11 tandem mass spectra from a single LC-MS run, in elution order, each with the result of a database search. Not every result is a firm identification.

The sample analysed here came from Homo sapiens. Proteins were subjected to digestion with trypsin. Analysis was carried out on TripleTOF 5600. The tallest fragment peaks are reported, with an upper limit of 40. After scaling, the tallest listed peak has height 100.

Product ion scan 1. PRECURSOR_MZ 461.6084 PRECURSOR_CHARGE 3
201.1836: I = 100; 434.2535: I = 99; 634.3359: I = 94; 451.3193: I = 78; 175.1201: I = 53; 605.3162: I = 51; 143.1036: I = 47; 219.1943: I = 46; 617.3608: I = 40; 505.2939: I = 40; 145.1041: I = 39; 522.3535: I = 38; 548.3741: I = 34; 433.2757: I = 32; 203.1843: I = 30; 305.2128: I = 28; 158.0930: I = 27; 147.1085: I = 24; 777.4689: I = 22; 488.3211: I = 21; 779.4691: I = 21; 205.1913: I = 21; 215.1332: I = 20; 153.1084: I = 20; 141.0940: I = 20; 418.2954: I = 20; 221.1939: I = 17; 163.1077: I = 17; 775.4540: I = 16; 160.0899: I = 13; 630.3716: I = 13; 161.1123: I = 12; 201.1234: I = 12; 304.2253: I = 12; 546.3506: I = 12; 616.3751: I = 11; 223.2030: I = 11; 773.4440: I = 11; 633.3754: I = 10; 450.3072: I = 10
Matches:
* (itraq8)-EAELNAK(itraq8): 0.45
* (itraq8)-EAEVQAK(itraq8): 0.15
* another sequence or form: 0.40
The fragments do not clearly separate these candidates.
Labelled peaks for the leading candidate: 305.2128 = cleaved tag, 434.2535 = b1, 451.3193 = y1, 505.2939 = b2, 522.3535 = y2, 634.3359 = b3

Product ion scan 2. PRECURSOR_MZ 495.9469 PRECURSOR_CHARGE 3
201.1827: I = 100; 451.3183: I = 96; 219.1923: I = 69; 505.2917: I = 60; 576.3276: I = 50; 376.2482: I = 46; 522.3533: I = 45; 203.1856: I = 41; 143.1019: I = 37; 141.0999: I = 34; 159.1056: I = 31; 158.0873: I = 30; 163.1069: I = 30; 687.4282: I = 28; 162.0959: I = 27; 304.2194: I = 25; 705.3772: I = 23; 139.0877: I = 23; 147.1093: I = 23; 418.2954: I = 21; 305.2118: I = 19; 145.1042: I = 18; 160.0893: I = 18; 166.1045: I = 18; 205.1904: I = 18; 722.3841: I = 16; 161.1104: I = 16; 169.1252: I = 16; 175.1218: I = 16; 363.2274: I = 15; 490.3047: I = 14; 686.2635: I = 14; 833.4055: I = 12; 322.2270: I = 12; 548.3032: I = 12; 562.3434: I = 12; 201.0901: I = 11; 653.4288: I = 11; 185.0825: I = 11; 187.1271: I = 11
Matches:
* (itraq8)-AEAEQMAK(itraq8): 0.85
* another sequence or form: 0.15
Labelled peaks: 305.2118 = cleaved tag, 376.2482 = b1, 451.3183 = y1, 505.2917 = b2, 522.3533 = y2, 576.3276 = b3, 705.3772 = b4

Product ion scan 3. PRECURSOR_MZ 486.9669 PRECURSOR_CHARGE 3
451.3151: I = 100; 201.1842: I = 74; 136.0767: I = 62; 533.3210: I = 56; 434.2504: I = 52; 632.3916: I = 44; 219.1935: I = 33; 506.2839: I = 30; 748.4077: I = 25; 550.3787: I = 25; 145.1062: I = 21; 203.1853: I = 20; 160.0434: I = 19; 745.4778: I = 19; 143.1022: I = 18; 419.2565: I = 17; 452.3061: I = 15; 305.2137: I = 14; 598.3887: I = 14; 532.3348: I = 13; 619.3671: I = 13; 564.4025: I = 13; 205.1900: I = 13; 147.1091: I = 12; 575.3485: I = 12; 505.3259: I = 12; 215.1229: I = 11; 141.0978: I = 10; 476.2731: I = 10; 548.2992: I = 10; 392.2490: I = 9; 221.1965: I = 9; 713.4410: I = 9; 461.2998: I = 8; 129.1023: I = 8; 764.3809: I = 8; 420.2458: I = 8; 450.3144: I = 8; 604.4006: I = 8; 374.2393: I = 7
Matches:
* (itraq8)-SNLELFK(itraq8): 0.95
Labelled peaks: 451.3151 = y1, 506.2839 = b2, 619.3671 = b3, 748.4077 = b4

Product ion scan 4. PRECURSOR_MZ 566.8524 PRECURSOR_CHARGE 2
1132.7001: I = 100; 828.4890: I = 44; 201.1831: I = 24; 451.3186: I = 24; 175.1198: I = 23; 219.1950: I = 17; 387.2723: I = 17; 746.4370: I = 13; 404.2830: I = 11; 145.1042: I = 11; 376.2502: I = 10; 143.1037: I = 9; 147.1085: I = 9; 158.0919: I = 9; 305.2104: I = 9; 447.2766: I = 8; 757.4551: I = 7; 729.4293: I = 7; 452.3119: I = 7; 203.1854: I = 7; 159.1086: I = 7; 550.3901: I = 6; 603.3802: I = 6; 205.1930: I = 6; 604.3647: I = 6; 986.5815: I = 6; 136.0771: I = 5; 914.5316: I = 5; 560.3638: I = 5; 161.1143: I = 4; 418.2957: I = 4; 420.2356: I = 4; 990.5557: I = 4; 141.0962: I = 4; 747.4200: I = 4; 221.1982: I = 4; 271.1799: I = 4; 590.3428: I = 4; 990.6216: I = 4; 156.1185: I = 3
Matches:
* (itraq8)-AALADVLR: 0.30
* another sequence or form: 0.70
Labelled peaks: 158.0919 = y1-NH3, 175.1198 = y1, 271.1799 = y2-NH3, 305.2104 = cleaved tag, 376.2502 = b1, 387.2723 = y3, 560.3638 = b3, 746.4370 = b5, 757.4551 = y7, 1132.7001 = prec

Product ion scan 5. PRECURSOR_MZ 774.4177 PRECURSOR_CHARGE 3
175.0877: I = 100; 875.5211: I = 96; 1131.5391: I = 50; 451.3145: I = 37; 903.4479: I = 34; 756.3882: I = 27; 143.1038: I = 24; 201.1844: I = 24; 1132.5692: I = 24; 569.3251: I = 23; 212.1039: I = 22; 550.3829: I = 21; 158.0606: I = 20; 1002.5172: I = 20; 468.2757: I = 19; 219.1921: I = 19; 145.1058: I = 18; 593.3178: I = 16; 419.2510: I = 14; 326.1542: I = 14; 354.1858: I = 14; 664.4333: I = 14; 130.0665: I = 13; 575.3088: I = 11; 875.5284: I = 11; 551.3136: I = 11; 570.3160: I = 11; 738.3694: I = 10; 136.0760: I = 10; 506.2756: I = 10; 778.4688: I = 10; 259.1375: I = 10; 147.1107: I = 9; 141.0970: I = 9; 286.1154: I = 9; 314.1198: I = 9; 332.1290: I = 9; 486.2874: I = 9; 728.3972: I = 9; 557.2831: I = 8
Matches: unidentified

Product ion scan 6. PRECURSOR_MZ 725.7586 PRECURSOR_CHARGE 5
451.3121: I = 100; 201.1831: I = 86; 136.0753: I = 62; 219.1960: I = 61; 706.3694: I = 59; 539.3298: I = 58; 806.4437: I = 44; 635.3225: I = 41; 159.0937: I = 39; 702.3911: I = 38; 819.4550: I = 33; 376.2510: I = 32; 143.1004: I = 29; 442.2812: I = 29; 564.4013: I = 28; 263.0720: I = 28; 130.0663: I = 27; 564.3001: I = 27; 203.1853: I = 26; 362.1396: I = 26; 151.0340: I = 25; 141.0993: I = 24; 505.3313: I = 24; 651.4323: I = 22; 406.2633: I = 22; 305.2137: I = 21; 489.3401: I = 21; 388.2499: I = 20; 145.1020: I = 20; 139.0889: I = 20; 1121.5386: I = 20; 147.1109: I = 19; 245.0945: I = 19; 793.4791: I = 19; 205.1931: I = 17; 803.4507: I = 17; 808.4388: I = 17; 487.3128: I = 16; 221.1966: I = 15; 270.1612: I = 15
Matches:
* (itraq8)-SGDAAIVDM(ox)VPGK(itraq8)PM(ox)C(mmts)VESFSDYPPLGR: 0.85
* another sequence or form: 0.15
Labelled peaks: 136.0753 = imm. Y, 305.2137 = cleaved tag, 362.1396 = VDM(ox) internal, 442.2812 = y4, 539.3298 = y5, 564.3001 = b3, 635.3225 = b4, 702.3911 = y6, 706.3694 = b5, 819.4550 = b6, 1121.5386 = y10-NH3

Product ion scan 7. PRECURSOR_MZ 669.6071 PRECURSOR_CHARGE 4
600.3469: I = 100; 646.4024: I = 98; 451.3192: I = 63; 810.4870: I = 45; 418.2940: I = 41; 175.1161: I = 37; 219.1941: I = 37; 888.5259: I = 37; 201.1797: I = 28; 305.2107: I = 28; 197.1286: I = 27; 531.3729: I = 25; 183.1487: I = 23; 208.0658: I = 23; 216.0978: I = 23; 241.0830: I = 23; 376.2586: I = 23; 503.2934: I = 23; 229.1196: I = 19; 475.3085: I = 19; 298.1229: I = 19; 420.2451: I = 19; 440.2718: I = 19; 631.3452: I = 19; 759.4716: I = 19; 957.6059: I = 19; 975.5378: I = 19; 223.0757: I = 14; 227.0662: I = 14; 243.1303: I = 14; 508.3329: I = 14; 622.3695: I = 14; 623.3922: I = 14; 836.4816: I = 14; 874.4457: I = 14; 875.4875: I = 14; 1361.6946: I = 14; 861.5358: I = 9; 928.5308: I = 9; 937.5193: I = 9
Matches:
* (itraq8)-LLDIESQEELEDFPLPTVQR: 0.90
Labelled peaks: 175.1161 = y1, 216.0978 = SQ internal, 243.1303 = IE internal, 305.2107 = cleaved tag, 418.2940 = b1, 503.2934 = y4, 531.3729 = b2, 600.3469 = y5, 646.4024 = b3, 759.4716 = b4, 810.4870 = y7, 888.5259 = b5, 1361.6946 = b9

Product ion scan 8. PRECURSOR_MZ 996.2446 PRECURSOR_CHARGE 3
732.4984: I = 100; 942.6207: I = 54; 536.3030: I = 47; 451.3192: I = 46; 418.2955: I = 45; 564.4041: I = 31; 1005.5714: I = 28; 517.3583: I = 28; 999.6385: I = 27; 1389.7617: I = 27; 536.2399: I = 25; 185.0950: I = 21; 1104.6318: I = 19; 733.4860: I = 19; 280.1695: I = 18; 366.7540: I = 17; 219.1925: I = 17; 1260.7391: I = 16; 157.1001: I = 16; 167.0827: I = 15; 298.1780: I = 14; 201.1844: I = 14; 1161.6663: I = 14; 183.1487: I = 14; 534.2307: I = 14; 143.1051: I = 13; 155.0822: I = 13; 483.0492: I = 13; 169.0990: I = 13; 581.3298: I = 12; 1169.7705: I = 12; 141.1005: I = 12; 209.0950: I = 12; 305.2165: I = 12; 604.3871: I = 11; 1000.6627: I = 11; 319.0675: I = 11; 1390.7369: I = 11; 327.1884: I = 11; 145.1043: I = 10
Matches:
* (itraq8)-IVSWSQVGVEPSIMGIGPIPAIK(itraq8): 0.99
Labelled peaks: 155.0822 = GP internal, 169.0990 = PA internal, 298.1780 = PSI internal, 366.7540 = y4++, 418.2955 = b1, 451.3192 = y1, 517.3583 = b2, 564.4041 = y2, 604.3871 = b3, 732.4984 = y4, 942.6207 = y6, 999.6385 = y7, 1005.5714 = b6, 1104.6318 = b7, 1161.6663 = b8, 1169.7705 = y9, 1260.7391 = b9, 1389.7617 = b10

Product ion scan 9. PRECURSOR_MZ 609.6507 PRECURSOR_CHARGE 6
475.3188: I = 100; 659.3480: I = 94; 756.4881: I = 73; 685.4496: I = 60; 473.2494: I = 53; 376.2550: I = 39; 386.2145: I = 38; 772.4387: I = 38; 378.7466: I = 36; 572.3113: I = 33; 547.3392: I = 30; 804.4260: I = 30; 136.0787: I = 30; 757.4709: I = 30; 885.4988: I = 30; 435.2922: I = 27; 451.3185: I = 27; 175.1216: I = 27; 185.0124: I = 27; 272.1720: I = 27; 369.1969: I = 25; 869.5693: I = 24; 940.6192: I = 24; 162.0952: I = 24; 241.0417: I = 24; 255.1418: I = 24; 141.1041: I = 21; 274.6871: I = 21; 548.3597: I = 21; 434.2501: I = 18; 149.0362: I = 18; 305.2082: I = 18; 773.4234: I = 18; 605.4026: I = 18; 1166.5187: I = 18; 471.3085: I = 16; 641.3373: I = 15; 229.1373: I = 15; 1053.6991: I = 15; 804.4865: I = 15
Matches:
* (itraq8)-ELEQVC(mmts)NPIISGLYQGAGGPGPGGFGAQGPK(itraq8): 0.60
* another sequence or form: 0.40
Labelled peaks: 274.6871 = y2++, 434.2501 = b1, 451.3185 = y1, 547.3392 = b2, 605.4026 = y3, 804.4260 = b4, 804.4865 = y5, 885.4988 = b5-H2O

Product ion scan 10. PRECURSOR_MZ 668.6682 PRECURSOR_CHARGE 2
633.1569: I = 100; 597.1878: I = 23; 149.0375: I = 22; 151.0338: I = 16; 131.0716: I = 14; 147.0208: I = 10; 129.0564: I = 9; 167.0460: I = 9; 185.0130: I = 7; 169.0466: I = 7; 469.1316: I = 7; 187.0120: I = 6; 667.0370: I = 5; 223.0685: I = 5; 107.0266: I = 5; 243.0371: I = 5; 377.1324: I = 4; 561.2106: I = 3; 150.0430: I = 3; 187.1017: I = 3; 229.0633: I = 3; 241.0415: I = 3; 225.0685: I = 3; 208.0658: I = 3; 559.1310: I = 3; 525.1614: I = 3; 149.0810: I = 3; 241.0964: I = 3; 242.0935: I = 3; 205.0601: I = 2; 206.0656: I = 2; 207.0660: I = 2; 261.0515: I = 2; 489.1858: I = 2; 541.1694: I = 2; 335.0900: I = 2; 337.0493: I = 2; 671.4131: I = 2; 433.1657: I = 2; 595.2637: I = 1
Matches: not identified

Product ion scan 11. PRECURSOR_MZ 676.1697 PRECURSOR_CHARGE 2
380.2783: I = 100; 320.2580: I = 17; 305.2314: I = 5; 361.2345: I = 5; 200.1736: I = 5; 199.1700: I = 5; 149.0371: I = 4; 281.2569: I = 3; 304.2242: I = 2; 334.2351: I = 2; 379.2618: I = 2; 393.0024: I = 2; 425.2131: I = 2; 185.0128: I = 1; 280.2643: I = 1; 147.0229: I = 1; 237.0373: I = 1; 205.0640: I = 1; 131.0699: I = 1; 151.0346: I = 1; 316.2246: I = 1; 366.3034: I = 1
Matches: not identified